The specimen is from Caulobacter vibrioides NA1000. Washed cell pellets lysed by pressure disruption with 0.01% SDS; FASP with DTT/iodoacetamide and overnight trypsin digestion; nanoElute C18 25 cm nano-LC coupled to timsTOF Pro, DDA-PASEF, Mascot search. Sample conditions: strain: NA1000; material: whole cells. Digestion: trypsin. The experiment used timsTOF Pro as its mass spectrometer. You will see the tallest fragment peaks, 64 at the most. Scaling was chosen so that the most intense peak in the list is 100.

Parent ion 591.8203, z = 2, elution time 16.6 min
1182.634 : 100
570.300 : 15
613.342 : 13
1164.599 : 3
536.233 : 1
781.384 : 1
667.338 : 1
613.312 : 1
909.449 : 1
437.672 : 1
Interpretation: RNIADPNQVR - probable, 90%
Modifications: none
Calculated mass: 1181.6265 Da
Bond coverage: 3 of 9
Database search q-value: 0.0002
Protein: beta-N-acetylhexosaminidase (CCNA_02085, A0A0H3C9G9)
Protein positions: 41-50
Protein's organism: Caulobacter vibrioides
Measured neutral mass: 1181.626 Da
Peak identities: b5 570.300, y5 613.342, b7 781.384, b8 909.449, parent 1182.634